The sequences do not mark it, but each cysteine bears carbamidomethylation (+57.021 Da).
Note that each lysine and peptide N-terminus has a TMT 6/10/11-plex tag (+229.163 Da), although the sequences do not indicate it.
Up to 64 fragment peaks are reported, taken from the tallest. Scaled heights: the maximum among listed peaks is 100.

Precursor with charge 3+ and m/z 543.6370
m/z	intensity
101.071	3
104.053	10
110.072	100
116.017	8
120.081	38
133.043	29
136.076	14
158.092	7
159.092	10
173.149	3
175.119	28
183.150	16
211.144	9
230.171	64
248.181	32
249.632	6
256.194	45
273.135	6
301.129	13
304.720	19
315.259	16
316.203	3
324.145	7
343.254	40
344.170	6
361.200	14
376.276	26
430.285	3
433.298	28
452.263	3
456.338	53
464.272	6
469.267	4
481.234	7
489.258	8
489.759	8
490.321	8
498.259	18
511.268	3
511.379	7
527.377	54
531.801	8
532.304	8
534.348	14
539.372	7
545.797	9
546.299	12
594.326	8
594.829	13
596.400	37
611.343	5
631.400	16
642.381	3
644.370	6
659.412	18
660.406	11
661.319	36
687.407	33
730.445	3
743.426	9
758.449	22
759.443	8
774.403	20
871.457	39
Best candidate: ILACAPLYHWR (prob. 0.99)
Mods: only the fixed ones; Molecular formula: C74[13C]4H118N19[15N]O16S; Monoisotopic mass: 1627.8860 Da; Precursor mass error: +1.9 ppm; Explained intensity: 61%; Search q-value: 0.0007
Annotated peaks: y_1 at 175.119, y_2 at 361.200, y_3 at 498.259, y_3++ at 249.632, y_4 at 661.319, y_5 at 774.403, y_6 at 871.457, b_1 at 343.254, b_2 at 456.338, b_3 at 527.377, b_4 at 687.407, b_5 at 758.449, y_1-NH3 at 158.092, y_2-NH3 at 344.170, y_3-NH3 at 481.234, a_1 at 315.259, a_4 at 659.412, a_5 at 730.445, internal PL-CO at 183.150, internal PL at 211.144, internal YH-CO at 273.135, internal YH at 301.129, internal HW at 324.145, internal PLYH at 511.268, imm. H at 110.072, imm. C(cam) at 133.043, imm. Y at 136.076, imm. W at 159.092, tag ion at 230.171

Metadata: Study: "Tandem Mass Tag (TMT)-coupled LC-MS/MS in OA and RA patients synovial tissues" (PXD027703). The sample was prepared from Homo sapiens. Experimental condition: run type: fraction series; material: synovial tissue; mixed groups: rheumatoid arthritis pools and osteoarthritis pools; extract: high pH reversed-phase peptide fraction. The peptides come from proteins digested with trypsin. How were the spectra acquired? On Q Exactive, using HCD.